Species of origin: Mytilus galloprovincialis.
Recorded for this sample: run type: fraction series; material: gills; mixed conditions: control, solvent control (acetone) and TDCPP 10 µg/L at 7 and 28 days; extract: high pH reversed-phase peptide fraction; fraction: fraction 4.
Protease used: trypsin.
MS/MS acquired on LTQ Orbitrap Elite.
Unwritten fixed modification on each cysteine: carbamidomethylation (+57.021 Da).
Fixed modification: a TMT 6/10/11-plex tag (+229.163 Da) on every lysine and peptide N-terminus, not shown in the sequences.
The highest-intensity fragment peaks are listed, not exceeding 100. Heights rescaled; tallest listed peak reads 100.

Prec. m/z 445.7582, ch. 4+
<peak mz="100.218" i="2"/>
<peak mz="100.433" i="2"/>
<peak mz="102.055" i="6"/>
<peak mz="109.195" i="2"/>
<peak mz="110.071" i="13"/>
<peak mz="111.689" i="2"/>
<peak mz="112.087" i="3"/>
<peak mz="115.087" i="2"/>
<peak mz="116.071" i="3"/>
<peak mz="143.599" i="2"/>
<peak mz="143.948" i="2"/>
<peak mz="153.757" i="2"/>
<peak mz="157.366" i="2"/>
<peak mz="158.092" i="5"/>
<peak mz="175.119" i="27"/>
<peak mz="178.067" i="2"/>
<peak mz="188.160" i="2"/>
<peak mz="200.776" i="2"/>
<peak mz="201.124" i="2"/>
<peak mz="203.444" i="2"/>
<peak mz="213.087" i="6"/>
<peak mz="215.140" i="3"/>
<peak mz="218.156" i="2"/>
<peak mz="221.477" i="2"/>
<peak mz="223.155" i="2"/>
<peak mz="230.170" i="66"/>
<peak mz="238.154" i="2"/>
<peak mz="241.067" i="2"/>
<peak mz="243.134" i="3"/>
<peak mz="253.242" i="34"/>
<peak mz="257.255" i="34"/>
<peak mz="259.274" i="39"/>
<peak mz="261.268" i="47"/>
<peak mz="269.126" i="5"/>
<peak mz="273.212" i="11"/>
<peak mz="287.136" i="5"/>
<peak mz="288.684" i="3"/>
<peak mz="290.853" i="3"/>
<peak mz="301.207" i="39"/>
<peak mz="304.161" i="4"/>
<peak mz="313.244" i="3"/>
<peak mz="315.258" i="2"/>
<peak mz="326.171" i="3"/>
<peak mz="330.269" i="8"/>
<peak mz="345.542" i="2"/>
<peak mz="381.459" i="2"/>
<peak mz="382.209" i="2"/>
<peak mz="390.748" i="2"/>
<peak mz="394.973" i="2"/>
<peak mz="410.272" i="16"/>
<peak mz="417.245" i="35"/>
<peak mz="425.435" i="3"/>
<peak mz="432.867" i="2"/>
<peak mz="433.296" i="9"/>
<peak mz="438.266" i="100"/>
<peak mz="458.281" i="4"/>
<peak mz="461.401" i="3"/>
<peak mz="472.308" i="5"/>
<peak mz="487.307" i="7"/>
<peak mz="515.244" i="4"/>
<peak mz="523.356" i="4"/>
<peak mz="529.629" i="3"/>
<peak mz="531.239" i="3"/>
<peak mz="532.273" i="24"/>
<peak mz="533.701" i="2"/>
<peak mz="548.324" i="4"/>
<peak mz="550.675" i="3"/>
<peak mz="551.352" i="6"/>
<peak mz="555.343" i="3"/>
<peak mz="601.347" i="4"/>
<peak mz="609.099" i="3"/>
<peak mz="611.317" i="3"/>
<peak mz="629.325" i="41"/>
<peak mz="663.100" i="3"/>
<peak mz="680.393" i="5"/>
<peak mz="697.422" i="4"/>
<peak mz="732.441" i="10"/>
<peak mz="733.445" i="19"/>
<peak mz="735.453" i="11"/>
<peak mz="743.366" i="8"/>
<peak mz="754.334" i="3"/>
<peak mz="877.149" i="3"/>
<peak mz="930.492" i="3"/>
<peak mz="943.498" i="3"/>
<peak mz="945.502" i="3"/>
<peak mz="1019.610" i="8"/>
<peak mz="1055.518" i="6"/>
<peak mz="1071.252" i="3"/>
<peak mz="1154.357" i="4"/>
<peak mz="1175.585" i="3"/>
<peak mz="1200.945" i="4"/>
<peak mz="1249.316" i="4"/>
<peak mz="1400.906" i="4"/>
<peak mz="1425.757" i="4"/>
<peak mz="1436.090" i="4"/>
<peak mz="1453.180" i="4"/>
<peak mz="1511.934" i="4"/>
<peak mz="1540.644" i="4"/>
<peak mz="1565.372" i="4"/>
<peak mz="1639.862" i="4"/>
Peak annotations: 175.119 y1 +R, 304.161 y2 +E, 417.245 y3 +L, 532.273 y4 +D, 629.325 y5 +P, 743.366 y6 +N, 301.207 b1 +A, 438.266 b2 +H, 551.352 b3 +L, 680.393 b4 +E, 158.092 y1-NH3, 287.136 y2-NH3, 515.244 y4-NH3, 611.317 y5-H2O, 273.212 a1, 410.272 a2, 523.356 a3, 213.087 int PD, 215.140 int LE-CO, 243.134 int LE, 326.171 int PDL, 472.308 int KN, 487.307 int EK, 601.347 int EKN, 102.055 immonium E, 110.071 immonium H, 112.087 immonium R-NH3, 230.170 whole tag
Proposed peptide: AHLEKNPDLER
Match probability: 99%
Molecular formula: C72[13C]8H132N20[15N]2O23
Theoretical neutral mass: 1779.0045 Da
Measured neutral mass: 1779.004 Da
Order not fixed by the main ion series: none